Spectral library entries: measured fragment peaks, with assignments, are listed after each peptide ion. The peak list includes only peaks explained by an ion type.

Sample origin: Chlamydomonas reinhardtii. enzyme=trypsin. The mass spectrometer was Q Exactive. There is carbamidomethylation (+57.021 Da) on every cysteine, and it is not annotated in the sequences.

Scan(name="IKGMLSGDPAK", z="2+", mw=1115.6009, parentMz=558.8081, ions=[(218.152, 6, "y2"), (430.238, 3, "y4"), (487.249, 7, "y5"), (502.267, 23, "y10++"), (543.334, 4, "b5"), (550.297, 8, "precursor-NH3++"), (574.289, 8, "y6"), (818.421, 4, "y8"), (875.426, 75, "y9"), (1003.523, 6, "y10"), (1116.605, 100, "precursor")])
Estimated confidence: 99%

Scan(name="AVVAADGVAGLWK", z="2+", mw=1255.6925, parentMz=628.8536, ions=[(270.184, 13, "b3"), (333.195, 6, "y2"), (446.277, 12, "y3"), (503.305, 10, "y4"), (574.337, 36, "y5"), (730.424, 43, "y7"), (845.447, 98, "y8"), (916.493, 37, "y9"), (987.526, 100, "y10"), (1086.585, 6, "y11")])
Estimated confidence: 99%

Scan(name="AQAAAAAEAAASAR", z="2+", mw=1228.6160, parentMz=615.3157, ions=[(342.177, 77, "b4"), (387.200, 38, "y4-NH3"), (413.210, 29, "b5"), (475.266, 23, "y5"), (546.298, 24, "y6"), (657.321, 27, "y7-H2O"), (675.334, 81, "y7"), (746.372, 73, "y8"), (808.393, 19, "b10-H2O"), (817.411, 100, "y9"), (888.461, 62, "y10"), (959.497, 65, "y11"), (1030.516, 26, "y12")])
Estimated confidence: 99%